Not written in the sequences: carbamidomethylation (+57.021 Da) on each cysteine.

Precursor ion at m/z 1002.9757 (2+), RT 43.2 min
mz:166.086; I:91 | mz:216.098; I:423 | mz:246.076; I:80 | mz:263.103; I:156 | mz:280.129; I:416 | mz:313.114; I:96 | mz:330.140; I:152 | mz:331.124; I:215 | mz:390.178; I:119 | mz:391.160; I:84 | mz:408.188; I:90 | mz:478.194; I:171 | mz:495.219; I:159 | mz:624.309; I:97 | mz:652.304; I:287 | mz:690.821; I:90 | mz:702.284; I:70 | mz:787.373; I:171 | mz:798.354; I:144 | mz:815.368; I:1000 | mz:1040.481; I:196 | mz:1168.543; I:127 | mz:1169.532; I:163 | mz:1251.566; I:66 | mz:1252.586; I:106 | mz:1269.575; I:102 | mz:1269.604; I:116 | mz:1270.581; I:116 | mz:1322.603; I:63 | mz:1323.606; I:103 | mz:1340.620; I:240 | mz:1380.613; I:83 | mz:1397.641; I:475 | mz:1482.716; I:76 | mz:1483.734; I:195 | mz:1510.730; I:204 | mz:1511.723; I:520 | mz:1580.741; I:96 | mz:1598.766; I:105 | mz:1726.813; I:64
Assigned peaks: 166.086: y1, 280.129: y2, 408.188: y3, 495.219: y4, 652.304: b6, 815.368: b7, 1040.481: b9, 1168.543: b10, 1269.575: b11, 1340.620: b12, 1397.641: b13, 1510.730: b14, 263.103: y2-NH3, 390.178: y3-H2O, 391.160: y3-NH3, 478.194: y4-NH3, 1251.566: b11-H2O, 1322.603: b12-H2O, 1323.606: b12-NH3, 1380.613: b13-NH3, 1580.741: b15-NH3, 624.309: a6, 787.373: a7, 216.098: int SQ, 313.114: int ENS-H2O, 330.140: int SQN, 331.124: int ENS, 1270.581: b11 13C
Interpretation: IENSAHYPQQTAGISQNF, almost certain
PTMs: none | Monoisotopic mass: 2003.9337 Da | Mass error: +1.6 ppm | Bond coverage: 11 of 17 | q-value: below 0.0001 | Protein: Uncharacterized protein (SMACR_06721, A0A8S8ZR59) | Residues: 400-417 | Protein's organism: Sordaria macrospora | Order taken from the database: I1-H6, P8-Q9

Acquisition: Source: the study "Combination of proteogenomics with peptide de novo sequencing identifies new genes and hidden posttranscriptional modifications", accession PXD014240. Sampled organism(s): Sordaria macrospora. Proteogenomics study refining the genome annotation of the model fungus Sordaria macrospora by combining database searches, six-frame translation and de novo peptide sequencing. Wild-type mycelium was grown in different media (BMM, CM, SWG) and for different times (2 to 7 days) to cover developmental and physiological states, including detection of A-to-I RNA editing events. Recorded for this sample: strain: R19027 (wild type); genotype: wild type; genome: PRJNA391581; material: mycelium; time: 7 days; medium: BMM liquid medium; method: trypsin digestion, pH 8. The proteins were cleaved with trypsin.